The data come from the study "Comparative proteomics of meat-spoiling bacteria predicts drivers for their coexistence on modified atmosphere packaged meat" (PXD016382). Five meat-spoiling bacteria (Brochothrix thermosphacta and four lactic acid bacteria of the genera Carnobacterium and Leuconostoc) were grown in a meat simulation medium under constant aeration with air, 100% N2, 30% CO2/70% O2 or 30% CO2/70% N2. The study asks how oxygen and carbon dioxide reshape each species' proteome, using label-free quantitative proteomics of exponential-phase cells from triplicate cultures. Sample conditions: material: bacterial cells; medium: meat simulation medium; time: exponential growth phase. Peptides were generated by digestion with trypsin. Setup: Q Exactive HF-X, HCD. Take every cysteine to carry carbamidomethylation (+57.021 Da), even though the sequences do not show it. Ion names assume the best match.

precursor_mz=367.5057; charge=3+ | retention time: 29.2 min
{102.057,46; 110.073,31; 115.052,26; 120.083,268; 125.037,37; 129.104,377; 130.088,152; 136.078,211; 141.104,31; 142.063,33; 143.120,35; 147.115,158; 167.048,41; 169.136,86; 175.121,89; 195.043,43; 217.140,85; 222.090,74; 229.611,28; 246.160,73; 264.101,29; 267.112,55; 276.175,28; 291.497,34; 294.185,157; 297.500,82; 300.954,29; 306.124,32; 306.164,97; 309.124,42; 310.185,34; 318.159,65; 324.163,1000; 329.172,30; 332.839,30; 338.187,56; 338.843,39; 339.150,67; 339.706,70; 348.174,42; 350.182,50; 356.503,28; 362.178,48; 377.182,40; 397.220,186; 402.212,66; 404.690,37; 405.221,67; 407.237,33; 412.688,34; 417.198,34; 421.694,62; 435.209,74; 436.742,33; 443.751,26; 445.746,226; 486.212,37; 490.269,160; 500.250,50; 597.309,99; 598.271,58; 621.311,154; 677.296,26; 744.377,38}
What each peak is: 136.078 imm. Y, 175.121 y1, 306.164 y2, 417.198 y3-18, 435.209 y3, 598.271 y4
Proposed peptide: CDKVYEMR
ID confidence: good, 90%
Elemental formula: C45H73N13O15S2 | Share of listed intensity explained: 10% | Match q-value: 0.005 | Taxon: Carnobacterium maltaromaticum | Observed mass: 1099.495 Da